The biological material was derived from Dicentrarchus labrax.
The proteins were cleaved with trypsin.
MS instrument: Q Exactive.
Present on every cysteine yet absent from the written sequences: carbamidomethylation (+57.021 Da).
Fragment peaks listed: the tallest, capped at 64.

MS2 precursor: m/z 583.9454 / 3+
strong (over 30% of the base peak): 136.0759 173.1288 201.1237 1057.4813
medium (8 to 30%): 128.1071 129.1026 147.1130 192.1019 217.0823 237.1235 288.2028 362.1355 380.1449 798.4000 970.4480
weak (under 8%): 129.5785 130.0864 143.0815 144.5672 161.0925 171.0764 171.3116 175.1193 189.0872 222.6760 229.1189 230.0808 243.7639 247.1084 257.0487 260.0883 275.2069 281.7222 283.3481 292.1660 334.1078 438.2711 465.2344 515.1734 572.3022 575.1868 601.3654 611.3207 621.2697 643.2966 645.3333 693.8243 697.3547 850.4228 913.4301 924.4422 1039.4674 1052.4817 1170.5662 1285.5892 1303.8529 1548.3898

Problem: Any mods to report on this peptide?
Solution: No modification to report.

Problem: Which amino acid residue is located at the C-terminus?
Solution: Lysine, i.e. K.

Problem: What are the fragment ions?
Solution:
m/z 129.1026: y1-H2O
m/z 130.0864: y1-NH3
m/z 136.0759: Imm-Y
m/z 147.1130: y1
m/z 161.0925: internal TS-CO
m/z 171.0764: internal TS-H2O
m/z 173.1288: a2
m/z 189.0872: internal TS
m/z 201.1237: b2
m/z 217.0823: internal TD
m/z 229.1189: internal DI
m/z 260.0883: internal SGD
m/z 275.2069: y2
m/z 292.1660: internal YK
m/z 362.1355: internal YTD-H2O
m/z 380.1449: internal YTD
m/z 438.2711: y3
m/z 465.2344: b4
m/z 643.2966: y12²⁺
m/z 693.8243: y13²⁺
m/z 697.3547: y6
m/z 798.4000: y7
m/z 913.4301: y8
m/z 970.4480: y9
m/z 1039.4674: y10-H2O
m/z 1057.4813: y10
m/z 1170.5662: y11
m/z 1285.5892: y12

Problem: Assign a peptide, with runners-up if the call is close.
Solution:
#1 SLYTDISGDTSGDYKK (confidence 0.99)

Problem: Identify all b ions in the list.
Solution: b2 and b4.